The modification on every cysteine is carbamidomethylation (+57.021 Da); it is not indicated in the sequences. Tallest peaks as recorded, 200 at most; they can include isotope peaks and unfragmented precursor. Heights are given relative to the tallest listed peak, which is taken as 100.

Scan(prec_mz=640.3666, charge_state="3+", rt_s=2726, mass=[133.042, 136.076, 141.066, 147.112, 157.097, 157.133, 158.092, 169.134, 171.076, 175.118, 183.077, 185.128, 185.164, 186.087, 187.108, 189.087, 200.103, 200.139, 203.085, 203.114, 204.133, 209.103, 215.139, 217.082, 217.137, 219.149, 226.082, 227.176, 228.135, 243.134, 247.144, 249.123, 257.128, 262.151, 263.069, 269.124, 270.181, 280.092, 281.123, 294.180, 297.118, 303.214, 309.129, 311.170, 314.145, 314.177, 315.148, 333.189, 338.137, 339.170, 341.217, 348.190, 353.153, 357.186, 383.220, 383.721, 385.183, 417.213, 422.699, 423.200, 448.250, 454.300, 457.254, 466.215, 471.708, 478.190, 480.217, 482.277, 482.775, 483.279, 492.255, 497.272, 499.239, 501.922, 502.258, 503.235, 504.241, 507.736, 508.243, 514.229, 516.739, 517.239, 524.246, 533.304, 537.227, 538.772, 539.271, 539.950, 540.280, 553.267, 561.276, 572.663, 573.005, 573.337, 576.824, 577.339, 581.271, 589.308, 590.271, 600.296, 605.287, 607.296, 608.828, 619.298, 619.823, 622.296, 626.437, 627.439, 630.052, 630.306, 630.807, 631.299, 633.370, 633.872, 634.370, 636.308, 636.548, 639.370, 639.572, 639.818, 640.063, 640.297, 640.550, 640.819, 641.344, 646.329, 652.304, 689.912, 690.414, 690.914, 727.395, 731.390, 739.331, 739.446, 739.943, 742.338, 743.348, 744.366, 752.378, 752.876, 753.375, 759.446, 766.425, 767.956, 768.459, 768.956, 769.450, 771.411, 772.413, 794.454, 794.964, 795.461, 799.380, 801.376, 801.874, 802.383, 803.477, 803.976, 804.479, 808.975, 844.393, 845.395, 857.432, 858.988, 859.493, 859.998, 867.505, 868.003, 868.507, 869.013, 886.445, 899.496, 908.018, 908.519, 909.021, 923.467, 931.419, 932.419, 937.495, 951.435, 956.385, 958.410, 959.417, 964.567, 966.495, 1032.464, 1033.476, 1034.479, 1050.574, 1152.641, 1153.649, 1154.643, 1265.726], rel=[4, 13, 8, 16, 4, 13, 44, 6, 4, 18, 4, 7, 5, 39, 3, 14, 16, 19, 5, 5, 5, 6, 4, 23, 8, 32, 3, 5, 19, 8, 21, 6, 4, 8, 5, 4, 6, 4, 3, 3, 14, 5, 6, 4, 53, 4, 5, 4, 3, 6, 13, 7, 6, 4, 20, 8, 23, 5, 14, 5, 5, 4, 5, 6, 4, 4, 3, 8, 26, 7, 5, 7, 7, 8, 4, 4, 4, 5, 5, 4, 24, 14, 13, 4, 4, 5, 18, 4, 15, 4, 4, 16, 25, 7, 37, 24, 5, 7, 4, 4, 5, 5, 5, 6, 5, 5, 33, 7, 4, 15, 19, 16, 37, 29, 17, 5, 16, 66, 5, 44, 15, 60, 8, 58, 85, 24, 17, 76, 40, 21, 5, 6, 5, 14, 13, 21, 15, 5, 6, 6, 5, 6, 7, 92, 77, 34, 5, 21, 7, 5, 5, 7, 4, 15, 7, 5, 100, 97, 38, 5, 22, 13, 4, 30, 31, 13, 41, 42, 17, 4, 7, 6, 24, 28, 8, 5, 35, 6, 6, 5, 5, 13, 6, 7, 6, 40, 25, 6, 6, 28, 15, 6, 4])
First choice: NAQAGVLISTNSHPILRK 99%
Modifications: none | Formula: C83H143N27O25 | Calculated mass: 1918.0748 Da | Mass error: +1.6 ppm | Protein match: F-box only protein 11 (FBXO11, Q86XK2) | Protein positions: 753-770 | Measured neutral mass: 1918.078 Da
Identified fragments:
y1: 147.112
int GV: 157.097
a2: 158.092
int ST-H2O: 171.076
b2: 186.087
int ST: 189.087
int AQ: 200.103
y3-NH3 2+: 200.139
int LI: 227.176
int AGV: 228.135
int GVL: 270.181
b3-NH3: 297.118
y2: 303.214
b3: 314.145
b3 iso1: 315.148
int AGVL: 341.217
a4: 357.186
b4: 385.183
b6-NH3: 524.246
y10 2+: 576.824
y5: 626.437
y5 iso1: 627.439
y11 2+: 633.370
y11 2+ iso1: 633.872
y11 2+ iso2: 634.370
y12 2+: 689.912
y12 2+ iso1: 690.414
y12 2+ iso2: 690.914
y13 2+: 739.446
y13 2+ iso1: 739.943
y14-NH3 2+: 759.446
y14 2+: 767.956
y14 2+ iso1: 768.459
y14 2+ iso2: 768.956
y14 2+ iso3: 769.450
y15 2+: 803.477
y15 2+ iso1: 803.976
y15 2+ iso2: 804.479
y16-NH3 2+: 858.988
y16-NH3 2+ iso1: 859.493
y16-NH3 2+ iso2: 859.998
y16 2+: 867.505
y16 2+ iso1: 868.003
y16 2+ iso2: 868.507
y16 2+ iso3: 869.013
y8: 964.567
y10: 1152.641
y10 iso1: 1153.649
y10 iso2: 1154.643
y11: 1265.726

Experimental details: Organism: Homo sapiens. Sample details: strain: U2OS; treatment: hydroxyurea; time: 24 h; extract: His10-SUMO-2 conjugate purification (denaturing). Cleavage enzyme: trypsin. Which fragmentation method? HCD.